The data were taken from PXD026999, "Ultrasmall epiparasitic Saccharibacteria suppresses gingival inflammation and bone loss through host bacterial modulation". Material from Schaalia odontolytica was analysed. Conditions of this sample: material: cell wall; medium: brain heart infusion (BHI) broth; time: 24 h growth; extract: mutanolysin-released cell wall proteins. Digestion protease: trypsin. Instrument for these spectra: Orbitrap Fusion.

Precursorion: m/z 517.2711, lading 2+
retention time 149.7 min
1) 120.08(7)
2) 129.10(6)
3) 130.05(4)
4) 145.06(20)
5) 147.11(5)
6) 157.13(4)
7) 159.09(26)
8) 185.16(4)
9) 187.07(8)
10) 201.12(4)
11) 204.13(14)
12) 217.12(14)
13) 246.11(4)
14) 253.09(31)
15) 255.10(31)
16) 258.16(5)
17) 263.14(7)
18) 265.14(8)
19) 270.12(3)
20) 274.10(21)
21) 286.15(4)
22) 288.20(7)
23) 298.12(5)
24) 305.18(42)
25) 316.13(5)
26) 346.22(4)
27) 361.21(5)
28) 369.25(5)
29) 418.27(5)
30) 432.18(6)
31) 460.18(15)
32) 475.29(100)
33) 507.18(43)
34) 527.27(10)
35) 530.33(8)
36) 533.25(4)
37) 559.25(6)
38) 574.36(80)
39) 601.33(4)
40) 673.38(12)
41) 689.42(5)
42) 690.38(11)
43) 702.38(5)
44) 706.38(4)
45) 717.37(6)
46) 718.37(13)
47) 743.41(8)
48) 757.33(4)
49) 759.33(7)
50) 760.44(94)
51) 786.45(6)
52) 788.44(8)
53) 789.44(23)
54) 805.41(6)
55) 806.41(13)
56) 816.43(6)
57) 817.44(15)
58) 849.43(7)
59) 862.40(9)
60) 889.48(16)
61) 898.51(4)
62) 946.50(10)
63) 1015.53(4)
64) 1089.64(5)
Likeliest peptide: SGEWVGITGK
Confidence: 99%
Lower-ranked matches: none found
Modified residues: none | Monoisotopic mass: 1032.5240 Da | Mass error: +3.5 ppm | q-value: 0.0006 | Protein: Glucose-6-phosphate isomerase (pgi, A0A857A934)
Labelled peaks:
* 147.11 = y1
* 204.13 = y2
* 305.18 = y3
* 418.27 = y4
* 475.29 = y5
* 574.36 = y6
* 760.44 = y7
* 889.48 = y8
* 946.50 = y9
* 145.06 = b2
* 274.10 = b3
* 460.18 = b4
* 559.25 = b5
* 129.10 = y1-H2O
* 743.41 = y7-NH3
* 246.11 = a3
* 432.18 = a4
* 187.07 = internal GE
* 258.16 = internal WV-CO
* 286.15 = internal WV
* 298.12 = internal EW-H2O
* 316.13 = internal EW
* 159.09 = imm W